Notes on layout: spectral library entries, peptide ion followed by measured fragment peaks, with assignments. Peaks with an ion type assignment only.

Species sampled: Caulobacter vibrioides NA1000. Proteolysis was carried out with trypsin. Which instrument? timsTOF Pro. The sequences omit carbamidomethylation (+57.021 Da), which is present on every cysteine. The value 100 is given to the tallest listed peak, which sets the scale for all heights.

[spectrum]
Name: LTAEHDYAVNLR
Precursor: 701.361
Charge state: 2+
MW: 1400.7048
402.248 = 6 [y3]
484.287 = 1 [y4-17]
501.309 = 2 [y4]
524.283 = 5 [a5]
552.282 = 3 [b5]
558.773 = 4 [y9^2]
572.353 = 5 [y5]
644.813 = 6 [y11^2]
667.308 = 2 [b6]
692.361 = 5 [p-18^2]
735.416 = 14 [y6]
830.363 = 1 [b7]
850.441 = 12 [y7]
987.501 = 28 [y8]
1098.521 = 4 [y9-18]
1187.580 = 15 [y10]
1401.713 = 100 [p]
Match probability: 0.99

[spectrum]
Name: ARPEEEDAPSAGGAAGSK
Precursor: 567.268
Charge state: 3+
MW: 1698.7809
211.120 = 3 [b2-17]
228.144 = 6 [b2]
291.164 = 4 [y3]
325.196 = 3 [b3]
356.145 = 3 [int. PEE]
362.204 = 12 [y4]
433.239 = 7 [y5]
440.698 = 3 [b8-18^2]
441.208 = 5 [int. PSAGGA]
449.697 = 5 [b8^2]
454.243 = 11 [b4]
490.260 = 17 [y6]
512.246 = 3 [int. RPEE]
547.282 = 56 [y7]
555.289 = 5 [a5]
583.284 = 22 [b5]
600.218 = 6 [int. PEEED]
618.320 = 42 [y8]
684.330 = 4 [a6]
705.353 = 71 [y9]
712.323 = 16 [b6]
784.396 = 10 [y10-18]
802.408 = 95 [y10]
809.346 = 4 [b7-18]
827.354 = 100 [b7]
870.393 = 9 [a8]
873.441 = 4 [y11]
880.377 = 6 [b8-18]
898.390 = 56 [b8]
1064.460 = 3 [b10-18]
Match probability: 0.99

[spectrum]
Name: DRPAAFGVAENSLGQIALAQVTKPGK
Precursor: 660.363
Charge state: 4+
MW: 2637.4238
299.171 = 6 [int. LGQ]
301.184 = 25 [y3]
329.183 = 11 [int. QVT]
400.221 = 6 [int. AQVT]
429.284 = 17 [y4]
443.238 = 7 [b9^2]
471.288 = 9 [y9^2]
494.238 = 5 [b5-17]
506.809 = 8 [y10^2]
511.260 = 41 [b5]
530.324 = 8 [y5]
563.351 = 6 [y11^2]
599.296 = 6 [b12-18^2]
629.400 = 8 [y6]
630.333 = 5 [a6]
658.329 = 22 [b6]
715.357 = 100 [b7]
786.427 = 16 [a8]
814.421 = 27 [b8]
828.487 = 14 [y8]
857.463 = 8 [a9]
885.455 = 17 [b9]
1012.605 = 13 [y10]
1013.607 = 15 [y10 isotope]
1014.501 = 5 [b10]
1125.697 = 10 [y11]
1293.761 = 10 [y13-17]
1310.774 = 17 [y13]
1423.862 = 16 [y14]
1624.937 = 12 [y16]
1808.012 = 29 [y18-17]
1825.011 = 15 [y18]
Match probability: 0.99